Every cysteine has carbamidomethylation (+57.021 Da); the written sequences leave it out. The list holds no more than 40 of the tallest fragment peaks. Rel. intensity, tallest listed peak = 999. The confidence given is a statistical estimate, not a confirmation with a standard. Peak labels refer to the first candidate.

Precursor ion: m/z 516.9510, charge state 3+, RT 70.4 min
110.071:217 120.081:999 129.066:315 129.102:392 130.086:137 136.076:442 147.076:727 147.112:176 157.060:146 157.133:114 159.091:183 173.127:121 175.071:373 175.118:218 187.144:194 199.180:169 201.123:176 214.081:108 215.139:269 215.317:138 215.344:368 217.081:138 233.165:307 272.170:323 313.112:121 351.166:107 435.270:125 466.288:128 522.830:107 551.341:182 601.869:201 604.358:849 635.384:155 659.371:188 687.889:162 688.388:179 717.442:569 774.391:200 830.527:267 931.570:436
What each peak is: y1+ +R at 175.118, y2+ +P at 272.170, y5+ +GFK at 604.358, y6+ +L at 717.442, y7+ +L at 830.527, y8+ +T at 931.570, y8++ at 466.288, y9++ +L at 522.830, y10++ +G at 551.341, y11++ +T at 601.869, y12++ +D at 659.371, y13++ +G at 687.889, b2+ +SS at 175.071, b2-H2O+ at 157.060, b3-H2O+ at 214.081, a2+ at 147.076, int LT-CO at 187.144, int LT at 215.139, int DT at 217.081, imm. F at 120.081, y13++ 13C at 688.388
Interpretation: SSGDTGLTLLGFKPR - very high
Formula: C68H113N19O22; Calculated monoisotopic mass: 1547.8308 Da; Error: +0.3 ppm; Matched intensity: 63%; Observed mass: 1547.831 Da; Order not fixed by the main ion series: G11-K13

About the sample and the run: The proteins underwent trypsin digestion. Mass spectrometer Q Exactive HF-X, fragmentation HCD.